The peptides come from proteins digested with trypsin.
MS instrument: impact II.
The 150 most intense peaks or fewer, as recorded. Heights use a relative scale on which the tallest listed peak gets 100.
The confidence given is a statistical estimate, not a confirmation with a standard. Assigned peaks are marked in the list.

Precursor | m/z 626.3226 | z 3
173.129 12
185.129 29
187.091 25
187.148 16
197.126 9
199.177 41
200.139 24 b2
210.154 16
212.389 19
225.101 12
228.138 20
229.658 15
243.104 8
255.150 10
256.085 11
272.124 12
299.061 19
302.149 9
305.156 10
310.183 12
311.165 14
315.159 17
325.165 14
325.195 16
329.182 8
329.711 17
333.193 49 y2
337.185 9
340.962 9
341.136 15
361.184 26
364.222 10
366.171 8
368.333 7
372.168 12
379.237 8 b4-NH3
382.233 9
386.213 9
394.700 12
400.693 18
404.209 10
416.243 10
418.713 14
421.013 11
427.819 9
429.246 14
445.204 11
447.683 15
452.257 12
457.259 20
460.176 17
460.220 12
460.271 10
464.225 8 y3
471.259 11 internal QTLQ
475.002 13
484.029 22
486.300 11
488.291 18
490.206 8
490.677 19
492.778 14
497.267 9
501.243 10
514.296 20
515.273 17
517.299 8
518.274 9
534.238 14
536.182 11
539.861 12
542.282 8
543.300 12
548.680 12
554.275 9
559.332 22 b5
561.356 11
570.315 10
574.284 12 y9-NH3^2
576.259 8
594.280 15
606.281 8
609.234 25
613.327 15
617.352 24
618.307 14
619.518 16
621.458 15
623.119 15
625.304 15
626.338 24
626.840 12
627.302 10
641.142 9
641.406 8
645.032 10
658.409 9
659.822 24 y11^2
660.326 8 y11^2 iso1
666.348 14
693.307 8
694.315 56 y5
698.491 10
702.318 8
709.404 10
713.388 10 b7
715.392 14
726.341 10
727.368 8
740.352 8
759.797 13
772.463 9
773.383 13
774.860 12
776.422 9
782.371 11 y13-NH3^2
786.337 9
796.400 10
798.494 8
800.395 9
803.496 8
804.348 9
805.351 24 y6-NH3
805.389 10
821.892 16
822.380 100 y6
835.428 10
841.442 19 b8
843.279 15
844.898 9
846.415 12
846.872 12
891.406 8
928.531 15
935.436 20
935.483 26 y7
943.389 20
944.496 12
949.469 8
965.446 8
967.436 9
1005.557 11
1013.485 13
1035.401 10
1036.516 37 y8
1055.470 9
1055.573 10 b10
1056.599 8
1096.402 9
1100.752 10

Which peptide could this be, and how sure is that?
AKPVYPGQTLQTEMWK
ID confidence: 99%

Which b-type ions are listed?
b2, b5, b7, b8 and b10.

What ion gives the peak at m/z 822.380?
At m/z 822.380: y6, corresponding to the last 6 residues (QTEMWK), charge 1+.

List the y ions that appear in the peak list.
y2, y3, y5, y6, y7, y8 and y11.